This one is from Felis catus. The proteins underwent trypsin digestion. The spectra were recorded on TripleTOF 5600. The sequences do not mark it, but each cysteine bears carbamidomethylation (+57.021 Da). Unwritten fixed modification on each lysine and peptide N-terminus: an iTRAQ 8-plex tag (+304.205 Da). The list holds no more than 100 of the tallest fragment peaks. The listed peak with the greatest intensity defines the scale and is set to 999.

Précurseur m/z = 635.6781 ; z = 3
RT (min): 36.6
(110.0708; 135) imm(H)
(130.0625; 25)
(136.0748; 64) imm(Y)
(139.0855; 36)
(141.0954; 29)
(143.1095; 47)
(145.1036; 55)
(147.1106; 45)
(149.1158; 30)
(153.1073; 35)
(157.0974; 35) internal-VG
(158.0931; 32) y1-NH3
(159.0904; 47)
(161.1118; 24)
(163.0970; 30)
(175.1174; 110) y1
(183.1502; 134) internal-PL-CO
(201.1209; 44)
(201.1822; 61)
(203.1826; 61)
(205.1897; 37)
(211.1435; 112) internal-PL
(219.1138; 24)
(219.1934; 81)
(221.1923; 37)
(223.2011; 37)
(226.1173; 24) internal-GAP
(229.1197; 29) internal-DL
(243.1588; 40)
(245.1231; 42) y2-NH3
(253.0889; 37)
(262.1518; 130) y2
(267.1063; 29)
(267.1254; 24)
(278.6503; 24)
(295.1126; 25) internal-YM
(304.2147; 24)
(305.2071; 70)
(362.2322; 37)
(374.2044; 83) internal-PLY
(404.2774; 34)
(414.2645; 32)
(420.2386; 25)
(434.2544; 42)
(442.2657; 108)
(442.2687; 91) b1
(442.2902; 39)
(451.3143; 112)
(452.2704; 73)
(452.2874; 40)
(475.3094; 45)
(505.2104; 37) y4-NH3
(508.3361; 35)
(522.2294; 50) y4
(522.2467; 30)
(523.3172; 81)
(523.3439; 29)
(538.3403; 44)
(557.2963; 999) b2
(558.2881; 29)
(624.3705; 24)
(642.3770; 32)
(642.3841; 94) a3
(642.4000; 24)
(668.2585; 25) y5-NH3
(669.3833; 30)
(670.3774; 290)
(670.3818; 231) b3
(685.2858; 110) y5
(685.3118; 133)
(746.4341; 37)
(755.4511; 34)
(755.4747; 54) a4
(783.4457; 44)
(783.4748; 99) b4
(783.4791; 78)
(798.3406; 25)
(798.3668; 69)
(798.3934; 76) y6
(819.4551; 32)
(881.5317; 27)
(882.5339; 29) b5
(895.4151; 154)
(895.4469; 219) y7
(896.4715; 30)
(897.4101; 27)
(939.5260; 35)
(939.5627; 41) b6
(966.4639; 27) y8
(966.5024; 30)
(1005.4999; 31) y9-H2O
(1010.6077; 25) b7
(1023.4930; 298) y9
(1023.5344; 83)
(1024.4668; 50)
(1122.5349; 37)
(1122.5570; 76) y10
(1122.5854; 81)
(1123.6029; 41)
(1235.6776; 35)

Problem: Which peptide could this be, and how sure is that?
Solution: HDLLVGAPLYMESR - 0.99